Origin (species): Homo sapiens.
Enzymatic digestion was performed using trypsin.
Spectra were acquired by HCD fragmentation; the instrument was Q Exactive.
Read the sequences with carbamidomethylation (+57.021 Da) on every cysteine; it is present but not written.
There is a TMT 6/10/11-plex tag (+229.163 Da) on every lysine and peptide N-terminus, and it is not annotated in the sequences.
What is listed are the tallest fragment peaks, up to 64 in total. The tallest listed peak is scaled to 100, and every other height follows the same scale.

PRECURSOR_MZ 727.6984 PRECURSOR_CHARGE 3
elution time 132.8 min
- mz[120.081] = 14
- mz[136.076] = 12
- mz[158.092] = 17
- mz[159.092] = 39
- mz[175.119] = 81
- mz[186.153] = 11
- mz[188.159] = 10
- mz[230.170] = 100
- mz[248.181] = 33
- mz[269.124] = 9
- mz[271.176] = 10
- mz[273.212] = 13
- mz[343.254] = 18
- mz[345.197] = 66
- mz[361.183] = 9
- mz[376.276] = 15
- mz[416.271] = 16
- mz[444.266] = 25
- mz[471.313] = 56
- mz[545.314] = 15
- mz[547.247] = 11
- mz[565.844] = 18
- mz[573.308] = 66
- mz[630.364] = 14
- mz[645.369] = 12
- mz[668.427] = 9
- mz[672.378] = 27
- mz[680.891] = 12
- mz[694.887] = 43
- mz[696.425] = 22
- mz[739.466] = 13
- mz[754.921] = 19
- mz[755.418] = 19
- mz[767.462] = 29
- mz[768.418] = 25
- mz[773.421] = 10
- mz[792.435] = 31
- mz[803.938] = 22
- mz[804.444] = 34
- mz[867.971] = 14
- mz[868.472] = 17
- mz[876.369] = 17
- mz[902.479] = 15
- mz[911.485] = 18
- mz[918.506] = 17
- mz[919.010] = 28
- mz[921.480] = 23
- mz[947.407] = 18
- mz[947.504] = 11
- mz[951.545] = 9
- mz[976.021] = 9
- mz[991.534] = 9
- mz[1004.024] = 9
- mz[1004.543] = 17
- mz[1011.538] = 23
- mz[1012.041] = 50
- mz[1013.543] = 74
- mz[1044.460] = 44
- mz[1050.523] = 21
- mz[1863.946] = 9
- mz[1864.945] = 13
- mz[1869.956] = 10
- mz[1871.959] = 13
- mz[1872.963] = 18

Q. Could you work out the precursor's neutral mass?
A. 2180.073 Da, obtained as 3 × (m/z − 1.00728).

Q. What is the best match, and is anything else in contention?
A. LQPQAPSWPAAEEGEGER
Certainty: 99%

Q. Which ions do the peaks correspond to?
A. y1-NH3 158.092, immonium W 159.092, y1 175.119, tag ion 230.170, b1 343.254, y3 361.183, b2 471.313, y5 547.247, a4 668.427, b4 696.425, a5 739.466, b5 767.462, y8 876.369, y9 947.407, b7 951.545, y10 1044.460

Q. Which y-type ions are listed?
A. y1, y3, y5, y8, y9 and y10.

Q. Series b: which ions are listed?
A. b1, b2, b4, b5 and b7.